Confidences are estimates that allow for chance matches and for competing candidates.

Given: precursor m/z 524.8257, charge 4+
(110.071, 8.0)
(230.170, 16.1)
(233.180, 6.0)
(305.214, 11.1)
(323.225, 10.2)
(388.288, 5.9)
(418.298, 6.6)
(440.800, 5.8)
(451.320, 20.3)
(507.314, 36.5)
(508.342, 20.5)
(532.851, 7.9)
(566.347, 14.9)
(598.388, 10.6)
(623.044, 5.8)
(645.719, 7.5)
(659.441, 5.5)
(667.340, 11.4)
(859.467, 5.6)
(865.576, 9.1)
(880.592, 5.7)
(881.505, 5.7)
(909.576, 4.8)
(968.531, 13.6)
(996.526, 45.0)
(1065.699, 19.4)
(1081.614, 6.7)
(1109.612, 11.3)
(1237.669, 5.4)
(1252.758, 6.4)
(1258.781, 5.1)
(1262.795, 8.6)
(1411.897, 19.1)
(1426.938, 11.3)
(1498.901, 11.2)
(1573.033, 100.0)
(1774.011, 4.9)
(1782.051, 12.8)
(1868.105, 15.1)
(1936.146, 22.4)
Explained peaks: 451.320 [y1 +K[+304.2071]], 598.388 [y2 +F], 881.505 [y5 +PAD], 865.576 [b2 +[+304.2071]-K[+304.2071]Q], 1498.901 [b8], 305.214 [tag ion]
Plausible peptides:
* [+304.2071]-K[+304.2071]QPPRPADFK[+304.2071] - 0.90
Formula: C78[13C]21H161N19[15N]6O23
Theoretical neutral mass: 2095.2724 Da
Precursor error: +0.6 ppm
Source protein: Ras-related protein Rab-12 (Rab12, P35283)
Order taken from the database: K1-Q2, P3-R5, P6-D8

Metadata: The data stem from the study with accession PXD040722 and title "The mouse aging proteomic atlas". Species sampled: Mus musculus. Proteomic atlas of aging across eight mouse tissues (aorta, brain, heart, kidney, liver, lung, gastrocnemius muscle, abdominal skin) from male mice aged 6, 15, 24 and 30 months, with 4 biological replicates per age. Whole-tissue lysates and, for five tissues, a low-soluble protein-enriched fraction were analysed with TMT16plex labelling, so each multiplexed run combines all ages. Recorded for this sample: strain: C57BL/6J; genotype: wild type; mixed in run: ages 6, 15, 24 and 30 months. For digestion, trypsin was used. Instrument = Orbitrap Fusion Lumos.